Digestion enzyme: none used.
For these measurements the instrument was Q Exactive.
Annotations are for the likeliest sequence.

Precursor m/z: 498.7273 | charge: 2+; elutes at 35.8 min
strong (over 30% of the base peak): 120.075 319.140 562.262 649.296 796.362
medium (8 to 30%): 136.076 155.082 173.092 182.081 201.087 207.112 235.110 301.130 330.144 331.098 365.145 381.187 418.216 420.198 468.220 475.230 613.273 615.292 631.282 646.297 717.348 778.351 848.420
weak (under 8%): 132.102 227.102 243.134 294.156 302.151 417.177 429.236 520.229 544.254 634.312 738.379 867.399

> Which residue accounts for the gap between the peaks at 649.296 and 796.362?
Observed difference: 147.066. Matching residue: phenylalanine (F). Residue mass: 147.068.

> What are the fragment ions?
y6 649.296, y2 319.140, y5 562.262, y7 796.362, a2 173.092, y4 475.230, int. FS-CO 207.112, imm. Y 136.076, b2 201.087, y6-H2O 631.282, int. SGVH 381.187, y1 182.081, y2-H2O 301.130, y7-H2O 778.351, b3-H2O 330.144, int. FS 235.110, int. GVH 294.156, y5-H2O 544.254, b4-H2O 417.177, y8 867.399

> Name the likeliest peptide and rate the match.
EAFSSGVHY (near certain)

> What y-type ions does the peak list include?
y1, y2, y4, y5, y6, y7 and y8.

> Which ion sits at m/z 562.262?
m/z 562.262 is labelled y5, which refers to the last 5 residues (SGVHY), charge 1+.

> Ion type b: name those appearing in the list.
b2.